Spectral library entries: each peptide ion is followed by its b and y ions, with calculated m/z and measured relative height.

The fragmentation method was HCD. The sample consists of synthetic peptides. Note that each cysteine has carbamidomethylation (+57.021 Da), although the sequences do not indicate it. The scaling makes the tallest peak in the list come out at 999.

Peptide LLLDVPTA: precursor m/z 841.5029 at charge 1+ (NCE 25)
m=288.16 i=999 = y3
m=554.35 i=956 = b5
m=455.29 i=555 = b4
m=227.18 i=118 = b2
m=387.22 i=112 = y4
m=340.26 i=49 = b3
m=651.41 i=40 = b6
m=615.33 i=34 = y6
m=502.25 i=23 = y5
m=752.46 i=22 = b7
m=191.10 i=20 = y2
m=728.42 i=3 = y7

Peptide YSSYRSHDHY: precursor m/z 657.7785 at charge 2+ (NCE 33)
m=996.42 i=999 = b8
m=567.24 i=594 = b9(2+)
m=576.25 i=591 = y9(2+)
m=319.14 i=485 = y2
m=498.71 i=196 = b8(2+)
m=881.39 i=194 = b7
m=1064.45 i=161 = y8
m=251.10 i=126 = b2
m=657.30 i=122 = b5
m=434.17 i=86 = y3

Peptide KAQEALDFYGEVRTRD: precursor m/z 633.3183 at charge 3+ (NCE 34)
m=571.78 i=999 = y9(2+)
m=885.43 i=833 = y15(2+)
m=721.36 i=512 = y12(2+)
m=849.91 i=444 = y14(2+)
m=785.88 i=333 = y13(2+)
m=629.30 i=268 = y10(2+)
m=685.84 i=267 = y11(2+)
m=323.69 i=216 = y5(2+)
m=134.04 i=207 = y1
m=200.14 i=126 = b2
m=391.19 i=93 = y3
m=756.39 i=88 = b7
m=646.36 i=81 = y5
m=498.25 i=68 = y8(2+)
m=1142.56 i=57 = y9
m=328.20 i=51 = b3
m=528.28 i=35 = b5

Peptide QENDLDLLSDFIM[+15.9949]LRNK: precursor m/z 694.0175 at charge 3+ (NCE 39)
m=677.38 i=999 = y5
m=1139.59 i=927 = y9
m=530.34 i=511 = y4
m=937.53 i=450 = y7
m=790.46 i=446 = y6
m=147.11 i=413 = y1
m=417.26 i=399 = y3
m=1052.56 i=319 = y8
m=469.27 i=311 = y7(2+)
m=261.16 i=307 = y2
m=715.29 i=249 = b6
m=1252.67 i=234 = y10
m=258.11 i=184 = b2
m=626.84 i=178 = y10(2+)
m=976.49 i=160 = y16(2+)
m=339.19 i=148 = y5(2+)
m=828.37 i=122 = b7
m=395.73 i=110 = y6(2+)
m=487.18 i=102 = b4

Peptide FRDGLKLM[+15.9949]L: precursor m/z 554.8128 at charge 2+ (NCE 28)
m=419.20 i=999 = b3
m=489.27 i=964 = b8(2+)
m=717.40 i=858 = b6
m=690.42 i=754 = y6
m=279.14 i=687 = y2
m=830.49 i=611 = b7
m=415.75 i=458 = b7(2+)
m=392.22 i=313 = y3
m=304.18 i=290 = b2
m=589.31 i=246 = b5
m=132.10 i=210 = y1
m=805.45 i=182 = y7

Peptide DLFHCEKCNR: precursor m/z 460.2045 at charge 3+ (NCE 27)
m=575.75 i=999 = y8(2+)
m=502.21 i=618 = y7(2+)
m=866.36 i=177 = y6
m=433.68 i=138 = y6(2+)
m=449.19 i=105 = y3
m=229.12 i=104 = b2
m=706.33 i=44 = y5
m=577.29 i=42 = y4
m=632.29 i=24 = y9(2+)
m=289.16 i=17 = y2
m=175.12 i=17 = y1
m=802.32 i=14 = b6
m=513.25 i=12 = b4
m=225.10 i=7 = y3(2+)
m=673.28 i=5 = b5
m=376.19 i=3 = b3
m=545.73 i=3 = b8(2+)
m=930.41 i=2 = b7
m=353.67 i=2 = y5(2+)

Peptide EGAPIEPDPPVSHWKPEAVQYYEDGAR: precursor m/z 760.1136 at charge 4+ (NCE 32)
m=743.70 i=999 = y19(3+)
m=873.37 i=629 = y7
m=710.31 i=557 = y6
m=1115.04 i=516 = y19(2+)
m=303.18 i=426 = y3
m=1001.43 i=348 = y8
m=187.07 i=334 = b2
m=547.25 i=315 = y5
m=1397.63 i=227 = y12
m=418.20 i=182 = y4
m=699.32 i=180 = y12(2+)
m=1066.51 i=149 = y18(2+)
m=175.12 i=137 = y1
m=258.11 i=121 = b3
m=968.45 i=101 = y16(2+)
m=1221.08 i=99 = y21(2+)
m=814.39 i=84 = y21(3+)
m=1171.54 i=77 = y10
m=763.37 i=73 = y13(2+)
m=1003.47 i=70 = b10
m=1100.50 i=70 = y9
m=597.29 i=64 = b6
m=969.47 i=63 = b18(2+)
m=809.37 i=59 = b8
m=1172.55 i=58 = y20(2+)
m=924.94 i=56 = y15(2+)
m=468.25 i=53 = b5
m=857.40 i=50 = y22(3+)
m=1525.73 i=47 = y13
m=856.41 i=44 = y14(2+)
m=355.66 i=43 = y6(2+)
m=355.16 i=42 = b4
m=1285.60 i=31 = y22(2+)